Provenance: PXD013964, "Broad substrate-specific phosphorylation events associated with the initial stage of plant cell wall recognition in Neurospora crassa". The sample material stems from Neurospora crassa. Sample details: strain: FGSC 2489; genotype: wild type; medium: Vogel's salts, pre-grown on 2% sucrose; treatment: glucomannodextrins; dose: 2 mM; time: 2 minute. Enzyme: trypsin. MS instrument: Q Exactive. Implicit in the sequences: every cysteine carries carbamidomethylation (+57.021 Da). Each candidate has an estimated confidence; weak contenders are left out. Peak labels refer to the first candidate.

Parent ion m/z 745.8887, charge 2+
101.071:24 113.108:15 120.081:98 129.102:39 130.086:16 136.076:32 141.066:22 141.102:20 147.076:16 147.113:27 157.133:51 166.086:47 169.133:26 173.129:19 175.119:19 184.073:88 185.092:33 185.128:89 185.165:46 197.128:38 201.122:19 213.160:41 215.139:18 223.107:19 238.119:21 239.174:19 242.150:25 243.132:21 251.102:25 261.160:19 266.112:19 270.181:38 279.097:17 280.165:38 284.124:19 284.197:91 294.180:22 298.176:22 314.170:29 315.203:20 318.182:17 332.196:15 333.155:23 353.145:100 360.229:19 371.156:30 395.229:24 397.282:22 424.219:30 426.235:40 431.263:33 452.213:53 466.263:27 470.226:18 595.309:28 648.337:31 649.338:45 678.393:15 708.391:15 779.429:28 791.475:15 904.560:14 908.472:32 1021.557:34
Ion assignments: 353.15: b(4)-18, 120.08: Imm-F, 452.21: b(5)-18, 129.10: y(1)-18, 1021.56: y(9), 185.09: a(2), 908.47: y(8), 371.16: b(4), 314.17: int LEA, 595.31: y(5), 779.43: y(7), 147.11: y(1), 466.26: y(4), 101.07: Imm-Q, 395.23: y(3), 294.18: y(2), 284.12: b(3), 266.11: b(3)-18, 470.23: b(5), 130.09: y(1)-17, 708.39: y(6)
Top candidate: [Gln->pyro-Glu]-QTASVLEAIEATFK 99%
PTMs: cyclisation to pyroglutamate on the N-terminus | Formula: C67H107N15O23 | Monoisotopic mass: 1489.7664 Da | Precursor mass error: -2.4 ppm | Explained intensity: 35% | Backbone bonds with an ion: 11 of 13 | Measured neutral mass: 1489.763 Da | Order not fixed by the main ion series: Q1-A3